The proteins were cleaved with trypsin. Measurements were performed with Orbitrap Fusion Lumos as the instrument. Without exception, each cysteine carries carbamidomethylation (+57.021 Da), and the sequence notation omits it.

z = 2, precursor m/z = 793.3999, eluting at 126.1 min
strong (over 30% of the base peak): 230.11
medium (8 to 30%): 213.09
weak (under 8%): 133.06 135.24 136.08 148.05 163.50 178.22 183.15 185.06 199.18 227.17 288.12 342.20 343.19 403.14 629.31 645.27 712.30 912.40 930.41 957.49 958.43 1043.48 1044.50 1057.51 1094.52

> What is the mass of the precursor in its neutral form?
1584.785 Da, from (m/z − 1.00728) × 2.

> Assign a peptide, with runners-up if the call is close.
ILDTADEN(deam)GLLSLPN
Confidence: 95%
Competing matches: none

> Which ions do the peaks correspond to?
133.06 -> y1, 230.11 -> y2, 343.19 -> y3, 957.49 -> y9, 227.17 -> b2, 342.20 -> b3, 629.31 -> b6, 930.41 -> b9, 1043.48 -> b10, 213.09 -> y2-NH3, 912.40 -> b9-H2O, 199.18 -> a2, 288.12 -> int. DTA, 403.14 -> int. DTAD

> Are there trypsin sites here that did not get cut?
No missed sites.

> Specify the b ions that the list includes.
b2, b3, b6, b9 and b10.